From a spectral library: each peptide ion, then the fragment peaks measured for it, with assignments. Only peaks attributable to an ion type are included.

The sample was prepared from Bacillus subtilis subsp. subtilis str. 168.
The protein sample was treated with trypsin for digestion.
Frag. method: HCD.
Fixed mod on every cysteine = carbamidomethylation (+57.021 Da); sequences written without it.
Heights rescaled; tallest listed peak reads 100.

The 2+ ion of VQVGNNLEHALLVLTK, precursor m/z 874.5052
1. 129.103 / 22 "y1-H2O"
2. 130.087 / 12 "y1-NH3"
3. 147.113 / 27 "y1"
4. 200.139 / 13 "a2"
5. 211.108 / 24 "b2-NH3"
6. 213.159 / 3 "internal-LV"
7. 215.140 / 3 "internal-LT"
8. 228.135 / 100 "b2"
9. 230.150 / 13 "y2-H2O"
10. 248.161 / 54 "y2"
11. 327.202 / 10 "b3"
12. 361.245 / 48 "y3"
13. 385.183 / 5 "internal-VGNN"
14. 451.228 / 3 "internal-LEHA"
15. 460.313 / 17 "y4"
16. 498.267 / 4 "b5"
17. 573.403 / 8 "y5"
18. 595.281 / 3 "b6-NH3"
19. 686.482 / 4 "y6"
20. 757.516 / 11 "y7"
21. 760.941 / 5 "y14(2+)"
22. 894.569 / 17 "y8"
23. 1023.612 / 17 "y9"
24. 1034.539 / 5 "a10"
25. 1062.543 / 20 "b10"
26. 1136.706 / 5 "y10"
27. 1175.614 / 15 "b11"
28. 1271.678 / 4 "b12-NH3"
29. 1288.695 / 16 "b12"
30. 1364.787 / 4 "y12"
31. 1387.754 / 12 "b13"
32. 1421.825 / 19 "y13"
33. 1520.872 / 18 "y14"
Confidence: 99%

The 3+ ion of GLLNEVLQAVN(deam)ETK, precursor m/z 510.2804
1. 129.103 / 25 "y1-H2O"
2. 130.086 / 8 "y1-NH3"
3. 143.118 / 100 "a2"
4. 147.113 / 19 "y1"
5. 171.113 / 27 "b2"
6. 216.099 / 7 "internal-NE-CO"
7. 228.134 / 30 "internal-LN"
8. 230.149 / 11 "y2-H2O"
9. 242.151 / 7 "internal-LQ"
10. 244.093 / 28 "internal-NE"
11. 245.077 / 8 "internal-N(deam)E"
12. 248.161 / 62 "y2"
13. 343.161 / 23 "internal-NEV"
14. 357.177 / 22 "internal-LNE"
15. 359.191 / 23 "y3-H2O"
16. 377.203 / 25 "y3"
17. 475.207 / 7 "y4-NH3"
18. 492.230 / 76 "y4"
19. 527.282 / 9 "b5"
20. 591.301 / 43 "y5"
21. 609.319 / 7 "b6-NH3"
22. 626.352 / 8 "b6"
23. 662.336 / 39 "y6"
24. 773.366 / 24 "y7-NH3"
25. 790.393 / 7 "y7"
Confidence: 99%